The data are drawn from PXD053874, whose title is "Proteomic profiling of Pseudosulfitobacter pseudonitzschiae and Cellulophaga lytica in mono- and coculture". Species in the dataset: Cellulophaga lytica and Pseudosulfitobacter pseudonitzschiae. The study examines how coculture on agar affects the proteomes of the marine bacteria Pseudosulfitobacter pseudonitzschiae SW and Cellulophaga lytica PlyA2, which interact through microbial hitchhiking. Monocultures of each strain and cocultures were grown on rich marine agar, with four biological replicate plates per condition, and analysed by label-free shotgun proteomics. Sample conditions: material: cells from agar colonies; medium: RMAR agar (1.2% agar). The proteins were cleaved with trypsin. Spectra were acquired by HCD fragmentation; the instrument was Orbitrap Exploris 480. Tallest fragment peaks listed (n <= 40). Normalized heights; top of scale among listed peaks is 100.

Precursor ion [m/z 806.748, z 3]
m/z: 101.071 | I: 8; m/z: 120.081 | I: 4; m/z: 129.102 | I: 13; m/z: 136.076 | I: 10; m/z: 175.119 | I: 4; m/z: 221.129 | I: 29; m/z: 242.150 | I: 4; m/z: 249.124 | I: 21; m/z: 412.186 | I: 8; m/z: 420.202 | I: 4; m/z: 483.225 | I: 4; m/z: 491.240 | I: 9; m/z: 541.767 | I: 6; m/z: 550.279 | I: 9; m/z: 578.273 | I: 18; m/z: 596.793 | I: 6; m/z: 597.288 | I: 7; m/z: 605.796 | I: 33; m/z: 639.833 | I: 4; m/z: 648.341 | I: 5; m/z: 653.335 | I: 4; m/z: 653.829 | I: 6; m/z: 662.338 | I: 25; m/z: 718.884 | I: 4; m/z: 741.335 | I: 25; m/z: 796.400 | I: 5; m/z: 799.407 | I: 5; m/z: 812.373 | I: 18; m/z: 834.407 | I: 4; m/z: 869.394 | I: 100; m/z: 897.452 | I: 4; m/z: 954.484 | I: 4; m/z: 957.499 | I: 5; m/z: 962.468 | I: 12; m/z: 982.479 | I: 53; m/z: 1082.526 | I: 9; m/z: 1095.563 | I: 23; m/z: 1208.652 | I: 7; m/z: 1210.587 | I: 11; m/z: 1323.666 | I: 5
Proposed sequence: TFYAKGQTGQQLLLGAYSAMNR - firm
Calculated mass: 2417.2162 Da | Bonds covered: 16 of 21 | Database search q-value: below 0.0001 | Source protein: succinate dehydrogenase (Celly_1407, F0RHX0) | Position in protein: 156-177 | Measured neutral mass: 2417.222 Da | Order not shown by the fragments: T1-F2, K5-Q7, G9-Q10, M20-N21
Interpreted peaks:
m/z: 101.071 | I: 8 "imm(Q)"; m/z: 120.081 | I: 4 "imm(F)"; m/z: 129.102 | I: 13 "?"; m/z: 136.076 | I: 10 "imm(Y)"; m/z: 175.119 | I: 4 "y1"; m/z: 221.129 | I: 29 "a2"; m/z: 242.150 | I: 4 "QL internal"; m/z: 249.124 | I: 21 "b2"; m/z: 412.186 | I: 8 "b3"; m/z: 420.202 | I: 4 "y3"; m/z: 483.225 | I: 4 "b4"; m/z: 491.240 | I: 9 "y4"; m/z: 541.767 | I: 6 "b10(2+)"; m/z: 550.279 | I: 9 "?"; m/z: 578.273 | I: 18 "y5"; m/z: 596.793 | I: 6 "b11-H2O(2+)"; m/z: 597.288 | I: 7 "b11-NH3(2+)"; m/z: 605.796 | I: 33 "b11(2+)"; m/z: 639.833 | I: 4 "?"; m/z: 648.341 | I: 5 "?"; m/z: 653.335 | I: 4 "b12-H2O(2+)"; m/z: 653.829 | I: 6 "b12-NH3(2+)"; m/z: 662.338 | I: 25 "b12(2+)"; m/z: 718.884 | I: 4 "b13(2+)"; m/z: 741.335 | I: 25 "y6"; m/z: 796.400 | I: 5 "b7"; m/z: 799.407 | I: 5 "?"; m/z: 812.373 | I: 18 "y7"; m/z: 834.407 | I: 4 "?"; m/z: 869.394 | I: 100 "y8"; m/z: 897.452 | I: 4 "b8"; m/z: 954.484 | I: 4 "?"; m/z: 957.499 | I: 5 "?"; m/z: 962.468 | I: 12 "?"; m/z: 982.479 | I: 53 "y9"; m/z: 1082.526 | I: 9 "b10"; m/z: 1095.563 | I: 23 "y10"; m/z: 1208.652 | I: 7 "y11"; m/z: 1210.587 | I: 11 "b11"; m/z: 1323.666 | I: 5 "b12"